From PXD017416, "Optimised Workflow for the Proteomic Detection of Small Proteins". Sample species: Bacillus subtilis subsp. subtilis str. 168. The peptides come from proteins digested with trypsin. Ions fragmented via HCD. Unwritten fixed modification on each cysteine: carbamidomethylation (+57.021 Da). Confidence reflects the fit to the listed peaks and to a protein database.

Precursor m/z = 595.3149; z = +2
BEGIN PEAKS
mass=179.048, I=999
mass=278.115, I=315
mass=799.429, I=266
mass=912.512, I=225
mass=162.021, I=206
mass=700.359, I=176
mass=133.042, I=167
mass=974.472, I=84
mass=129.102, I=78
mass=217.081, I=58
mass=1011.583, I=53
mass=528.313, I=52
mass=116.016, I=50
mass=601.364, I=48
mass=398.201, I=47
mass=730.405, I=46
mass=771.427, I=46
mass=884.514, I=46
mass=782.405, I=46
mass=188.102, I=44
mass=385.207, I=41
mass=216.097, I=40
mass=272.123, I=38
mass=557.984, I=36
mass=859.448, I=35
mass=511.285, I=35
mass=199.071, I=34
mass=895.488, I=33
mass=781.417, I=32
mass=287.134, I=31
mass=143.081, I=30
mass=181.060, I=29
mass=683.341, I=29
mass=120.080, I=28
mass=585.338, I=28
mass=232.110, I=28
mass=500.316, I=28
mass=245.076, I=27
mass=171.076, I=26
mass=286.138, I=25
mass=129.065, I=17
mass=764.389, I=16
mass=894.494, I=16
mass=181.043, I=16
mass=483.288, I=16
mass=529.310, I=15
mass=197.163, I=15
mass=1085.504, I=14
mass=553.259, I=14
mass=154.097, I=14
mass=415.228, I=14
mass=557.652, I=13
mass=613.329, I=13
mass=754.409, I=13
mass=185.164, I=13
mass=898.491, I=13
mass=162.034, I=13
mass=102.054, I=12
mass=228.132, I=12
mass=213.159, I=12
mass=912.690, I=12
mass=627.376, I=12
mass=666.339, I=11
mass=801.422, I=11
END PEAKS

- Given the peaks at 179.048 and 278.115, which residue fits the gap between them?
  The two peaks differ by 99.067; this matches valine (V), residue mass 99.068.

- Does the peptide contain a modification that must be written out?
  No modifications to list.

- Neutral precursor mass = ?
  The m/z less the proton mass (1.00728), all multiplied by 2, is 1188.615 Da.

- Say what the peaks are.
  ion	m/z
y(1)	179.048
y(2)	278.115
b(4)	415.228
b(5)	528.313
b(6)	585.338
b(7)	700.359
b(8)	799.429
b(9)	912.512
b(10)	1011.583
b(4)-NH3	398.201
b(5)-NH3	511.285
b(7)-NH3	683.341
b(8)-H2O	781.417
b(8)-NH3	782.405
b(9)-H2O	894.494
b(9)-NH3	895.488
a(5)	500.316
a(9)	884.514
int(VI-CO)	185.164
int(VI)	213.159
int(NI)	228.132
int(GDV)	272.123
int(IGD)	286.138
int(TAN)	287.134
int(IGDV)	385.207
imm. C(cam)	133.042

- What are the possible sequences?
  KTANIGDVIVC (confidence 99%)